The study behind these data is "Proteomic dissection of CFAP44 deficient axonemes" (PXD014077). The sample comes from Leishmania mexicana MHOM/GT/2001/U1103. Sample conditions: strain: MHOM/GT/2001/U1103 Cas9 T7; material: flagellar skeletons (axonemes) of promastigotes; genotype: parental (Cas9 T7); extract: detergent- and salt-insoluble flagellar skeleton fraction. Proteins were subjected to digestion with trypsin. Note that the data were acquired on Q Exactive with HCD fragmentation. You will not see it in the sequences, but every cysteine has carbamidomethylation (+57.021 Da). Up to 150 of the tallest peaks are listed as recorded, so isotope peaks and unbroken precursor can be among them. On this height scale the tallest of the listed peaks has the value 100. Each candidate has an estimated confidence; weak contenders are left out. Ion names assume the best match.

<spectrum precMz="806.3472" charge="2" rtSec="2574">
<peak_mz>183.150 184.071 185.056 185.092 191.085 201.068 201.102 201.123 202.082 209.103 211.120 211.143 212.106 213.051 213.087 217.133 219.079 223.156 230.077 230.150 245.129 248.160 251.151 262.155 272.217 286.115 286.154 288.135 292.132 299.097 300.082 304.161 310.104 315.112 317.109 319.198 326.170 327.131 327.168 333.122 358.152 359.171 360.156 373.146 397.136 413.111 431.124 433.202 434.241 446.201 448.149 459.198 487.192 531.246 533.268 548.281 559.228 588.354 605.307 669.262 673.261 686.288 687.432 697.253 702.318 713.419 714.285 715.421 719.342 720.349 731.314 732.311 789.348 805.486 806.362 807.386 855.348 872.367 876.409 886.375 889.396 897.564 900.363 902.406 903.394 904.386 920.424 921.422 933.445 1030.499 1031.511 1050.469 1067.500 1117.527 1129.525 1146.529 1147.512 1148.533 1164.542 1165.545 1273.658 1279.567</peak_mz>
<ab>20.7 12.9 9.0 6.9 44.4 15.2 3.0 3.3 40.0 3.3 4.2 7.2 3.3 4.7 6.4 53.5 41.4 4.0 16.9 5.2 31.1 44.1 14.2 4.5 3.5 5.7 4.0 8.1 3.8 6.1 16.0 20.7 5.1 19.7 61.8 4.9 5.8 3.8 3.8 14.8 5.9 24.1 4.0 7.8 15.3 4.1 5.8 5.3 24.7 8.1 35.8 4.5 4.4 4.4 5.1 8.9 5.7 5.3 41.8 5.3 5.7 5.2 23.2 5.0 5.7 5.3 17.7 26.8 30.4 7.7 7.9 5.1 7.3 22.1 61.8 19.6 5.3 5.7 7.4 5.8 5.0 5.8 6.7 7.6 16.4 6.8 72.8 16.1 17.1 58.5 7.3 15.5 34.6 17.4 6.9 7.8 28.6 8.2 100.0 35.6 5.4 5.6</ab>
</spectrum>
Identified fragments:
248.16  y2 +TK
434.24  y3 +W
548.28  y4 +N
605.31  y5 +G
719.34  y6 +N
920.42  y8 +NS
1067.50  y9 +F
1164.54  y10 +P
1279.57  y11 +D
219.08  b2 +MS
333.12  b3 +N
448.15  b4 +D
230.15  y2-18
702.32  y6-17
789.35  y7-17
902.41  y8-18
903.39  y8-17
1050.47  y9-17
1146.53  y10-18
1147.51  y10-17
201.07  b2-18
315.11  b3-18
431.12  b4-17
191.09  a2
184.07  int. SN-18
185.09  int. DP-28
202.08  int. SN
213.09  int. DP
217.13  int. PF-28
230.08  int. ND
245.13  int. PF
286.12  int. NGN
288.14  int. WT
299.10  int. SND-18
317.11  int. SND
327.13  int. NDP
358.15  int. GNW
359.17  int. PFN
360.16  int. DPF
373.15  int. NSNG
446.20  int. PFNS
459.20  int. GNWT
720.35  y6 isotope
921.42  y8 isotope
1165.55  y10 isotope
Leading candidate: MSNDPFNSNGNWTK (0.99)
Modified residues: none | Molecular formula: C68H98N20O24S | Theoretical neutral mass: 1610.6784 Da | Backbone bonds with an ion: 10 of 13 | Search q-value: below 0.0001 | Neutral mass: 1610.680 Da
Apparently also in the isolation window: ARKPYVPIDTCSPGGTWVEER, 3+, precursor 806.74. Ions: y2 304.16, y3 433.20, b6 715.42, y8 933.45, y9 1030.50, y10 1117.53